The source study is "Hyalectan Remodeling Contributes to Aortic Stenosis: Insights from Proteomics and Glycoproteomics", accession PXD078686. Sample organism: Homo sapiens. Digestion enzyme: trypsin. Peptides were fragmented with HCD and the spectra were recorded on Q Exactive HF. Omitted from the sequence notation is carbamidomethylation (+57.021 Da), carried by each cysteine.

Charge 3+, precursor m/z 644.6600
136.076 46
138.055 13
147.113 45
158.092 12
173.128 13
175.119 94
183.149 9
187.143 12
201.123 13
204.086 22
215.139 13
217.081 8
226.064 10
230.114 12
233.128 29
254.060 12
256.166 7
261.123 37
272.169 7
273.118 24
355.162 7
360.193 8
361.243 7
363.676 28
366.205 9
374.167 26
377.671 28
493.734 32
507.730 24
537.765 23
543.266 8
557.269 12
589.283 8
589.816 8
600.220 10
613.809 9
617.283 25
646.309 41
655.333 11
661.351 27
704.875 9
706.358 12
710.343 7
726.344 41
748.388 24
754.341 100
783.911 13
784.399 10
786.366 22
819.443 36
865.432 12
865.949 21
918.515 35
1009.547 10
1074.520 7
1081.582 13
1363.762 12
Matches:
1. NMRSQHPYVLTEDTLK: 0.99
Chemical formula: C83H134N24O27S; Calculated mass: 1930.9571 Da; Bonds covered: 8 of 15; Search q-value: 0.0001; Protein: Collagen alpha-3(VI) chain (COL6A3, P12111); Position in protein: 1916-1931; Taxon: Homo sapiens; Neutral mass: 1930.958 Da; Stretches of unproven order: N1-Q5, T11-D13, T14-L15
Peak labels:
136.076 imm(Y)
147.113 y(1)
360.193 int PYV
361.243 y(3)
377.671 b(6)²⁺
507.730 b(8)²⁺
557.269 b(9)²⁺
589.283 a(5)
589.816 y(10)²⁺
613.809 b(10)²⁺
617.283 b(5)
655.333 b(11)-H2O²⁺
706.358 y(6)
726.344 a(6)
754.341 b(6)
786.366 b(13)²⁺
819.443 y(7)
918.515 y(8)
1081.582 y(9)